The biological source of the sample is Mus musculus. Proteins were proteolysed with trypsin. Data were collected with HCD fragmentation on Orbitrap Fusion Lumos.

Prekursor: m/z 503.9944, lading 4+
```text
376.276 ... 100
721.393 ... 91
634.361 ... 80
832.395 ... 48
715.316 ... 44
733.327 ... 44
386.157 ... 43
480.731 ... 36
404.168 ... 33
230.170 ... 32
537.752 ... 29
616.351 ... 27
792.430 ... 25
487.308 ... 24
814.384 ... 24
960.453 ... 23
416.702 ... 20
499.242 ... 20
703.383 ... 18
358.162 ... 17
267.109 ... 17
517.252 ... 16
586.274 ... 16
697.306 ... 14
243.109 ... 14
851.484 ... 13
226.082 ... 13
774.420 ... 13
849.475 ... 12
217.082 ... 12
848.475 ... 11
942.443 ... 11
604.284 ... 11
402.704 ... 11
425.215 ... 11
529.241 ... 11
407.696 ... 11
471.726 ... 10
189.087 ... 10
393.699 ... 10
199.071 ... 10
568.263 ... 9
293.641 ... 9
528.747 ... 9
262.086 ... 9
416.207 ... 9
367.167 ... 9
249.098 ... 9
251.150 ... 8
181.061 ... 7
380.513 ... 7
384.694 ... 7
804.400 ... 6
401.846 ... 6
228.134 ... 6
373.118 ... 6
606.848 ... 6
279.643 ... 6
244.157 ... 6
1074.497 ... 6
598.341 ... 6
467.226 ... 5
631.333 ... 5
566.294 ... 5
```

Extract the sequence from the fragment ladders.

In neutral form, the 4+ precursor at m/z 503.9944 has a mass of 2011.948 Da.

y ions, from the C-terminus, starting at water plus a proton (19.018):
y1 376.276: +357.258 = K(+229.16)
y3 634.361: +258.085 = a mass that would fit E + E
y4 721.393: +87.032 = S
y5 792.430: +71.037 = A
Taking the last y ion from MH+ leaves 1220.53 = a gap, not read here

From the N-terminus, the b series, with one proton (1.007) as its origin:
b2 267.109: +266.102 = a gap that fits E + H (order open)
b3 404.168: +137.059 = H
b4 517.252: +113.084 = L/I
b5 604.284: +87.032 = S
b6 733.327: +129.043 = E
b7 832.395: +99.068 = V
b8 960.453: +128.058 = Q
b9 1074.497: +114.044 = N

Between the cleavages of b 1074.497 and y 792.430, by the precursor mass: 147.04 = M(+15.99)

So far the sequence reads (266.102 Da)HLSEVQNM[+15.9949]AS(258.085 Da)K[+229.1629], with masses in place of the unread parts. Read L as L or I.

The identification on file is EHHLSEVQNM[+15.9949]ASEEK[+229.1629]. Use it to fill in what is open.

266.102: EH, 266.102 by calculation
258.085: EE, 258.085 by calculation
The whole peptide comes to 2011.947 Da, against 2011.948 measured.

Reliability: secure
Identified fragments:
m/z 189.09: SE-CO internal
m/z 199.07: SE-H2O internal
m/z 217.08: SE internal
m/z 228.13: VQ internal
m/z 230.17: cleaved tag
m/z 243.11: QN internal
m/z 244.16: y2-H2O++
m/z 249.10: b2-H2O
m/z 251.15: HL internal
m/z 262.09: NM[+15.9949] internal
m/z 267.11: b2
m/z 293.64: b5-H2O++
m/z 358.16: b6-H2O++
m/z 367.17: b6++
m/z 376.28: y1
m/z 386.16: b3-H2O
m/z 404.17: b3
m/z 407.70: b7-H2O++
m/z 416.70: b7++
m/z 467.23: HLSE internal
m/z 471.73: b8-H2O++
m/z 480.73: b8++
m/z 487.31: y2-H2O
m/z 499.24: b4-H2O
m/z 517.25: b4
m/z 528.75: b9-H2O++
m/z 529.24: b9-NH3++
m/z 537.75: b9++
m/z 586.27: b5-H2O
m/z 604.28: b5
m/z 616.35: y3-H2O
m/z 634.36: y3
m/z 703.38: y4-H2O
m/z 715.32: b6-H2O
m/z 721.39: y4
m/z 733.33: b6
m/z 774.42: y5-H2O
m/z 792.43: y5
m/z 804.40: a7
m/z 814.38: b7-H2O
m/z 832.40: b7
m/z 960.45: b8
m/z 1074.50: b9